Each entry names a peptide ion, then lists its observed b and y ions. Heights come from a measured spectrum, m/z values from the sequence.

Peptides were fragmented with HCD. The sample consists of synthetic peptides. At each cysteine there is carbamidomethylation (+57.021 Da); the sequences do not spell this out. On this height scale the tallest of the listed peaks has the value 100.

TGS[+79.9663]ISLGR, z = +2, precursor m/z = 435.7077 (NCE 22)
159.076|29.0 = b2
175.119|4.0 = y1
232.140|18.0 = y2
326.075|13.0 = b3
345.224|18.0 = y3
385.184|2.0 = y7++
432.257|100.0 = y4
526.191|1.0 = b5
545.341|24.0 = y5
712.339|25.0 = y6
769.360|11.0 = y7

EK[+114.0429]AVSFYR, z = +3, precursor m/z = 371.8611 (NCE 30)
175.119|22.0 = y1
286.645|1.0 = y4++
315.166|11.0 = b5++
338.182|49.0 = y2
372.188|11.0 = b2
443.225|16.0 = b3
485.251|38.0 = y3
572.283|100.0 = y4
629.325|1.0 = b5
671.351|9.0 = y5
742.388|7.0 = y6

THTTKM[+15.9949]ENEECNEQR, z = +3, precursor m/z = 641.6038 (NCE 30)
175.119|10.0 = y1
239.114|100.0 = b2
303.178|27.0 = y2
340.162|9.0 = b3
353.650|7.0 = y5++
423.195|9.0 = b7++
432.220|7.0 = y3
441.209|2.0 = b4
480.216|5.0 = b8++
544.737|6.0 = b9++
546.263|19.0 = y4
609.259|6.0 = b10++
677.754|2.0 = y10++
689.274|6.0 = b11++
706.294|52.0 = y5
741.801|11.0 = y11++
792.325|19.0 = y12++
835.336|47.0 = y6
842.849|99.0 = y13++
845.382|3.0 = b7
911.378|2.0 = y14++
964.379|21.0 = y7
1078.422|10.0 = y8
1207.464|8.0 = y9
1354.500|3.0 = y10

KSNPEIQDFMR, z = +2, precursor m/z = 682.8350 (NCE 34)
175.119|44.3 = y1
216.134|11.4 = b2
306.159|2.9 = y2
330.177|17.1 = b3
453.228|45.7 = y3
518.250|27.1 = y8++
556.273|4.3 = b5
568.255|15.7 = y4
575.271|2.9 = y9++
669.357|4.3 = b6
696.313|28.6 = y5
809.397|32.8 = y6
912.442|4.3 = b8
938.440|18.6 = y7
1035.493|100.0 = y8
1149.536|20.0 = y9
1236.568|42.9 = y10

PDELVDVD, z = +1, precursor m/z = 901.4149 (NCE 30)
213.087|24.0 = b2
233.113|2.0 = y2
342.130|100.0 = b3
455.214|100.0 = b4
554.282|24.0 = b5
669.309|46.0 = b6
768.377|6.0 = b7

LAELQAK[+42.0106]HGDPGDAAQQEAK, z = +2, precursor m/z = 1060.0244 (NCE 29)
147.113|3.0 = y1
218.150|11.0 = y2
314.171|11.0 = b3
347.193|6.0 = y3
427.255|6.0 = b4
475.251|6.0 = y4
555.314|5.0 = b5
603.310|3.0 = y5
626.351|5.0 = b6
662.300|5.0 = y13++
674.347|4.0 = y6
745.384|21.0 = y7
796.456|13.0 = b7
822.902|3.0 = b16++
846.900|5.0 = y16++
903.442|17.0 = y17++
933.515|21.0 = b8
951.453|4.0 = b18++
967.964|5.0 = y18++
986.972|4.0 = b19++
990.537|5.0 = b9
1003.482|4.0 = y19++
1014.485|100.0 = y10
1105.564|91.0 = b10
1186.533|24.0 = y12
1323.592|30.0 = y13
1374.665|13.0 = b13
1445.702|4.0 = b14
1493.698|9.0 = y14
1516.739|6.0 = b15

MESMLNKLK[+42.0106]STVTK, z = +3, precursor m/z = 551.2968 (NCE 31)
147.113|10.0 = y1
248.160|17.0 = y2
261.090|26.0 = b2
347.229|3.0 = y3
348.122|9.0 = b3
448.277|3.0 = y4
473.800|5.0 = y8++
530.822|17.0 = y9++
535.309|18.0 = y5
587.364|25.0 = y10++
652.884|15.0 = y11++
696.400|100.0 = y12++
705.414|18.0 = y6
760.921|42.0 = y13++
818.498|20.0 = y7
946.593|9.0 = y8
1060.636|11.0 = y9
1173.720|5.0 = y10

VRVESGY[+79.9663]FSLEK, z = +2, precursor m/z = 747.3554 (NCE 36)
147.113|100.0 = y1
256.177|22.0 = b2
276.155|71.0 = y2
355.245|14.0 = b3
389.239|24.0 = y3
436.189|24.0 = b7++
476.271|20.0 = y4
484.288|44.0 = b4
553.239|21.0 = b9++
571.320|4.0 = b5
623.340|13.0 = y5
628.341|19.0 = b6
871.371|63.0 = b7
1010.423|15.0 = y8
1018.439|34.0 = b8
1105.471|33.0 = b9
1218.555|31.0 = b10
1238.534|6.0 = y10
1347.598|47.0 = b11